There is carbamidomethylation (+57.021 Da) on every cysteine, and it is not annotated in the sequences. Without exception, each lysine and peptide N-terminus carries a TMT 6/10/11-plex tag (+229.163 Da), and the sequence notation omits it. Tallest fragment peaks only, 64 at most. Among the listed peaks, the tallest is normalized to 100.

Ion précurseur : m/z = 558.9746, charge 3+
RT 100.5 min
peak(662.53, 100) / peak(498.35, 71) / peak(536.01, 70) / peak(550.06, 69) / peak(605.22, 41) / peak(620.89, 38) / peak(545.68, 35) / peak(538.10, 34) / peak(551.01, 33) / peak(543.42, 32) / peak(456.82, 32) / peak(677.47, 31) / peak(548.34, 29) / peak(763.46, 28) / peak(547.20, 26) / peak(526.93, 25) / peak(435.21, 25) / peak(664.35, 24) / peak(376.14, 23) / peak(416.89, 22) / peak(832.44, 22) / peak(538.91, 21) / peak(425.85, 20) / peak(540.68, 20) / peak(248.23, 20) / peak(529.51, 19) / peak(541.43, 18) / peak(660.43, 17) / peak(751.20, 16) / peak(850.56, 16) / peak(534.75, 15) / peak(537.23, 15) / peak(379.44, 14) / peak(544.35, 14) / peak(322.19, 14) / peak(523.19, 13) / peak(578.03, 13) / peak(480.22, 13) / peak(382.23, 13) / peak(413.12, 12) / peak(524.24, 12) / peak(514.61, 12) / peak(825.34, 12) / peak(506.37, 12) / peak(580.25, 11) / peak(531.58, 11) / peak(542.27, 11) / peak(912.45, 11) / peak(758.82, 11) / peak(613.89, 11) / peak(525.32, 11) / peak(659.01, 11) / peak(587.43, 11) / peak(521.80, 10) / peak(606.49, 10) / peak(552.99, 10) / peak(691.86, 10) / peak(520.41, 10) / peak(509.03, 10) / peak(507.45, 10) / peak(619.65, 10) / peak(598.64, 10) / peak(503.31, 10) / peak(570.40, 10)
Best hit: LSAYVSYGGLLM[Oxidation]R
Probability: 0.99
Error: +0.4 ppm; Intensity explained: 37%; Bonds covered: 7 of 12; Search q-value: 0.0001; Species: Homo sapiens; Stretches of unproven order: L1-Y4, Y7-G8, M12-R13
Peak labels:
peak(662.53, 100) (n/a) / peak(498.35, 71) (b7-H2O 2+) / peak(536.01, 70) (b8 2+) / peak(550.06, 69) (n/a) / peak(605.22, 41) (y5) / peak(620.89, 38) (b10 2+) / peak(545.68, 35) (n/a) / peak(538.10, 34) (n/a) / peak(551.01, 33) (n/a) / peak(543.42, 32) (n/a) / peak(456.82, 32) (y8 2+) / peak(677.47, 31) (b11 2+) / peak(548.34, 29) (y4) / peak(763.46, 28) (b5) / peak(547.20, 26) (n/a) / peak(526.93, 25) (n/a) / peak(435.21, 25) (y3) / peak(664.35, 24) (b4) / peak(376.14, 23) (n/a) / peak(416.89, 22) (n/a) / peak(832.44, 22) (b6-H2O) / peak(538.91, 21) (n/a) / peak(425.85, 20) (b6 2+) / peak(540.68, 20) (n/a) / peak(248.23, 20) (n/a) / peak(529.51, 19) (n/a) / peak(541.43, 18) (n/a) / peak(660.43, 17) (n/a) / peak(751.20, 16) (n/a) / peak(850.56, 16) (b6) / peak(534.75, 15) (n/a) / peak(537.23, 15) (n/a) / peak(379.44, 14) (n/a) / peak(544.35, 14) (n/a) / peak(322.19, 14) (y2) / peak(523.19, 13) (n/a) / peak(578.03, 13) (n/a) / peak(480.22, 13) (n/a) / peak(382.23, 13) (n/a) / peak(413.12, 12) (y7 2+) / peak(524.24, 12) (n/a) / peak(514.61, 12) (n/a) / peak(825.34, 12) (y7) / peak(506.37, 12) (y9 2+) / peak(580.25, 11) (n/a) / peak(531.58, 11) (n/a) / peak(542.27, 11) (n/a) / peak(912.45, 11) (y8) / peak(758.82, 11) (n/a) / peak(613.89, 11) (n/a) / peak(525.32, 11) (n/a) / peak(659.01, 11) (n/a) / peak(587.43, 11) (n/a) / peak(521.80, 10) (n/a) / peak(606.49, 10) (n/a) / peak(552.99, 10) (n/a) / peak(691.86, 10) (n/a) / peak(520.41, 10) (n/a) / peak(509.03, 10) (n/a) / peak(507.45, 10) (n/a) / peak(619.65, 10) (n/a) / peak(598.64, 10) (n/a) / peak(503.31, 10) (n/a) / peak(570.40, 10) (n/a)

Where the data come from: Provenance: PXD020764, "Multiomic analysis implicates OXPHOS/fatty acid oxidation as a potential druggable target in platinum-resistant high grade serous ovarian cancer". Sample: Homo sapiens. The sample: material: cells; health: high grade serous ovarian cancer; extract: acetyl-lysine peptide enrichment (acetylome); multiplexed conditions: cell line pairs (platinum-sensitive and resistant), carboplatin 8 h, 24 h or vehicle, plus bridge channel. The protease here was trypsin. Fragmentation: CID; instrument: Orbitrap Fusion. MS2 resolution: low (0.5 m/z tolerance).